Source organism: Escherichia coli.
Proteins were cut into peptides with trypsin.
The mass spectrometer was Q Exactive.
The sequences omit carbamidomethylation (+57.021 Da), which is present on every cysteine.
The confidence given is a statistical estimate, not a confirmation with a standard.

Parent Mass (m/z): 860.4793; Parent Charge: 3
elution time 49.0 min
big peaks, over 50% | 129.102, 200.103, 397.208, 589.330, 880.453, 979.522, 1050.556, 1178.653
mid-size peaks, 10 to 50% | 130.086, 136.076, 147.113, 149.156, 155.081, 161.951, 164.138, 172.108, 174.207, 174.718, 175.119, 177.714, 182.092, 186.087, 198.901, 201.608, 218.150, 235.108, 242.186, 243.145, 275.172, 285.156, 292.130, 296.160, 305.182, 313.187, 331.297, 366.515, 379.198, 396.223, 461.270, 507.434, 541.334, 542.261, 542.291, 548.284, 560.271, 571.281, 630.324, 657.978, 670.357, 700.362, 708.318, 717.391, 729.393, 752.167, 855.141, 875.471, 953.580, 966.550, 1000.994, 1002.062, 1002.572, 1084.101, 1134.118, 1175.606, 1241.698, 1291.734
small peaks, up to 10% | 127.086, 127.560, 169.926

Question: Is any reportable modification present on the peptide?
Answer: No, there is none to report.

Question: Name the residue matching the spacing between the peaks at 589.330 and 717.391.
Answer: The two peaks differ by 128.061; this matches glutamine (Q), residue mass 128.059.

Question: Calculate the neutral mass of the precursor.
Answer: Neutral mass: 2578.416 Da; formula: (m/z − 1.00728) × 3.

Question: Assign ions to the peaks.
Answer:
| m/z | ion |
|---|---|
| 147.113 | y1 +K |
| 218.150 | y2 +A |
| 305.182 | y3 +S |
| 461.270 | y5 +GV |
| 589.330 | y7 +GA |
| 717.391 | y8 +Q |
| 880.453 | y9 +Y |
| 979.522 | y10 +V |
| 1050.556 | y11 +A |
| 1178.653 | y12 +K |
| 1291.734 | y13 +I |
| 966.550 | y19^2 |
| 1002.062 | y20^2 +A |
| 1134.118 | y22^2 +TY |
| 200.103 | b2 +QA |
| 313.187 | b3 +L |
| 1175.606 | b11 |
| 129.102 | y1-18 |
| 130.086 | y1-17 |
| 700.362 | y8-17 |
| 182.092 | b2-18 |
| 296.160 | b3-17 |
| 396.223 | b4-18 |
| 397.208 | b4-17 |
| 560.271 | b5-17 |
| 630.324 | b6-18 |
| 729.393 | b7-18 |
| 172.108 | a2 |
| 186.087 | internal QG |
| 235.108 | internal YA |
| 242.186 | internal IK |
| 243.145 | internal NK |
| 285.156 | internal AVN |
| 292.130 | internal YQ |
| 136.076 | imm Y |
| 1002.572 | y20^2 isotope |

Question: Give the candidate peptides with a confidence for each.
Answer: QALTYAVNKDAIIKAVYQGAGVSAK
Confidence in the match: 99%

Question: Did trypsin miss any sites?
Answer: Cleavage was missed after K9 and K14, for a total of 2.

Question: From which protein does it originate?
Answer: Dipeptide-binding protein (dppA, P23847), residues 311 to 335.

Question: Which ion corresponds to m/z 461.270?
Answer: m/z: 461.270 | Ion: y5 | Description: the last 5 residues (GVSAK), charge 1+

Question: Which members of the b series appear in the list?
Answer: b2, b3 and b11.